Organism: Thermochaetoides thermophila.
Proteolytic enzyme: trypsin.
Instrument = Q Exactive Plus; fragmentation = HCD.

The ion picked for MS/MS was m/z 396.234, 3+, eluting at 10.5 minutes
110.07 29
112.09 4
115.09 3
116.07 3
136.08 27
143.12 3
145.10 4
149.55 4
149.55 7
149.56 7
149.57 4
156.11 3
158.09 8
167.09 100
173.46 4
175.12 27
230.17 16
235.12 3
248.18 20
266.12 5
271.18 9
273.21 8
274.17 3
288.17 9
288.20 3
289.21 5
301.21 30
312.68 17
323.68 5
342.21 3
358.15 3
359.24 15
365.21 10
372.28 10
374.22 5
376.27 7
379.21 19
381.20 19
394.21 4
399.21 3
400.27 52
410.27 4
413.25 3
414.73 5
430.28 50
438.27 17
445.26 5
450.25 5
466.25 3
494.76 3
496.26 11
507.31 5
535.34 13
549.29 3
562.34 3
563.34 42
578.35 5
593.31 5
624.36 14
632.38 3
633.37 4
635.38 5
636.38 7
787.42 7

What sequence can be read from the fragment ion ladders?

The uncharged mass of the precursor at m/z 396.234 (3+) is 1185.680 Da.

The y ladder begins at 19.018 (water plus a proton) and is read from the C-terminus:
y1 175.12: +156.10 = R
y2 288.20: +113.08 = L/I
y3 359.24: +71.04 = A
y4 430.28: +71.04 = A
y5 624.36: +194.08 = H(+57.02)
y6 787.42: +163.06 = Y
How far from the last y ion to MH+? 399.27 = tentatively A + V, or G + L/I, after taking off the terminal +229.16, order unknown

b ladder as read from the N-terminus, with a proton (1.007) as the base:
b1 301.21: +300.20 = A with the terminal +229.16
b2 400.27: +99.06 = V
b3 563.34: +163.07 = Y

matched_peptide = [+229.1629]-AVYH[+57.0215]AALR; calculated_mass = 1185.682 Da. The masses do not tell L from I, so that choice is not read from the ladders.

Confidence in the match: probable, 90%
Ion assignments: 110.07 (Imm-H), 112.09 (Imm-R-NH3), 136.08 (Imm-Y), 158.09 (y_1-NH3), 175.12 (y_1), 230.17 (whole tag), 266.12 (internal H[+57.0215]A), 271.18 (y_2-NH3), 273.21 (a_1), 288.20 (y_2), 301.21 (b_1), 312.68 (y_5++), 342.21 (y_3-NH3), 358.15 (internal YH[+57.0215]), 359.24 (y_3), 372.28 (a_2), 379.21 (b_4++), 394.21 (y_6++), 400.27 (b_2), 413.25 (y_4-NH3), 414.73 (b_5++), 430.28 (y_4), 450.25 (b_6++), 535.34 (a_3), 563.34 (b_3), 624.36 (y_5), 787.42 (y_6)